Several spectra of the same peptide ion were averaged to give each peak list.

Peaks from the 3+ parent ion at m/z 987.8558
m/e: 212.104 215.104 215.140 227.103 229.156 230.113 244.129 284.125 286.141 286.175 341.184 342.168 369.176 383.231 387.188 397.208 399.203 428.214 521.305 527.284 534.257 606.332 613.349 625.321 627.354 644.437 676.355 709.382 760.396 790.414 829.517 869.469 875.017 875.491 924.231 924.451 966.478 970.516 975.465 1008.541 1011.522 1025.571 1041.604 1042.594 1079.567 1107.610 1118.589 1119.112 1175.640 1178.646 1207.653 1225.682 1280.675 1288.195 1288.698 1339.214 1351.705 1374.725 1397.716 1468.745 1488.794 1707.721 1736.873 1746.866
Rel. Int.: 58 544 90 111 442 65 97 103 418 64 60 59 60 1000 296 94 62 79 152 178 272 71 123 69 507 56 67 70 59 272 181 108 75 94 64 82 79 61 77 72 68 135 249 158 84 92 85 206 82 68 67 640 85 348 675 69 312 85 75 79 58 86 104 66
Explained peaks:
644.437,y6
829.517,y8 +GQ
1041.604,y10 +PD
521.305,y10^2
1225.682,y12 +PS
613.349,y12^2
1397.716,y14 +GD
1468.745,y15 +A
1025.571,y20^2
1118.589,y22^2 +AD
1288.195,y25^2 +PEI
215.104,b2 +DV
286.141,b3 +A
387.188,b4 +T
1736.873,b17
1351.705,b27^2
1207.653,y12-H2O
369.176,b4-H2O
1042.594,y10 M+1
1288.698,y25^2 M+1
Ranked matches: {"DVATPEIADIRNVVAGDPSPDGQGTLLIK": "strong"}
Modifications: none
Chemical formula: C128H213N35O45
Calculated mass: 2960.5455 Da
Bond coverage: 12 of 28

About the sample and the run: Species sampled: Escherichia coli. Acquired with HCD fragmentation.